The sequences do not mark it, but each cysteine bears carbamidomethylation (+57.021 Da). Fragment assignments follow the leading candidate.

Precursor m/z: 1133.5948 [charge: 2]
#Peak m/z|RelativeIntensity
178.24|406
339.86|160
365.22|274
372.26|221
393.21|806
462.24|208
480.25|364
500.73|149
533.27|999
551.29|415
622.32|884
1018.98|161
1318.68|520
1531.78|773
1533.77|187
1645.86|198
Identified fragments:
a4 365.22
y3 372.26
b4 393.21
b5-18 462.24
b5 480.25
b6-18 533.27
b6 551.29
b7 622.32
y14 1531.78
Best match: [-17.0265]-QAPISAALDVASTITDEEVKPK [90%]
Modified residues: cyclisation to pyroglutamate on the N-terminus
Theoretical neutral mass: 2265.1740 Da
Precursor mass error: +0.5 ppm
Share of listed intensity explained: 74%
Cleavages seen: 6 of 21
Order not fixed by the main ion series: Q1-I4, D9-V19, K20-K22

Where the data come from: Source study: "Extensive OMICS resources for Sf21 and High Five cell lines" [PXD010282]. The study's record names Spodoptera frugiperda and Trichoplusia ni. Conditions of this sample: strain: High Five; material: cells; extract: tryptic peptides, high pH reversed-phase prefractionated; method: MaxQuant Andromeda peak list, HCD FTMS. Protease for the digest: trypsin. Multiply charged fragments may be listed at their singly charged m/z, since the data were charge-deconvoluted.